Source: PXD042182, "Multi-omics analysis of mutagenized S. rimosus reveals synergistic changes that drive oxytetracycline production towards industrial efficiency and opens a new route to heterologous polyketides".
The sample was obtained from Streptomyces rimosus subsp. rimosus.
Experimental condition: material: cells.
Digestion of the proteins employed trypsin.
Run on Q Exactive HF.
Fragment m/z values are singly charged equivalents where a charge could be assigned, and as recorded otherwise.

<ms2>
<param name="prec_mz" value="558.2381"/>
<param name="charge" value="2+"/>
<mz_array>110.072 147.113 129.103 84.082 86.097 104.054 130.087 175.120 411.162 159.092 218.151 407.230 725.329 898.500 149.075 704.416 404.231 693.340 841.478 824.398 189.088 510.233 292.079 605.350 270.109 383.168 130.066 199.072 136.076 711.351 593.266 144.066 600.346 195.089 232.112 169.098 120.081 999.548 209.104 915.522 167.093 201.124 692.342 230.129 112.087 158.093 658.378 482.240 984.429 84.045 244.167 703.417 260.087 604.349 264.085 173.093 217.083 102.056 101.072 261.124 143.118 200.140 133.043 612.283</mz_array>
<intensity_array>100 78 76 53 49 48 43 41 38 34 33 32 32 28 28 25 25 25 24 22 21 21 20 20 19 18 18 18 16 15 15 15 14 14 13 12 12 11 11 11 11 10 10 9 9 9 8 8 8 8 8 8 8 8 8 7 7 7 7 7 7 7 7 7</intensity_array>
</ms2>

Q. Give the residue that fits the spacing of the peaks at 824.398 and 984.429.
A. A gap of 160.031 fits cysteine (C) with carbamidomethylation, residue mass 160.031.

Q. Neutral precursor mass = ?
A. Neutral mass: 1114.462 Da; formula: (m/z − 1.00728) × 2.

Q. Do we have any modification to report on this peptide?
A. Yes, report carbamidomethylation on C2 and carbamidomethylation on C6.

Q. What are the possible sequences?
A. MC(cam)VTGC(cam)PYK - secure

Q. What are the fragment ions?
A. {"y1 +K": 147.11, "y3 +PY": 407.23, "y6 +TGC(cam)": 725.33, "y7 +V": 824.40, "y8 +C(cam)": 984.43, "b2 +MC(cam)": 292.08, "y1-H2O": 129.10, "y1-NH3": 130.09, "a2": 264.09, "imm. K-NH3": 84.08, "imm. M": 104.05, "imm. C(cam)": 133.04, "imm. Y": 136.08}

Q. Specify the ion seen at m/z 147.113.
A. m/z 147.113: y1, the last residue (K), charge 1+.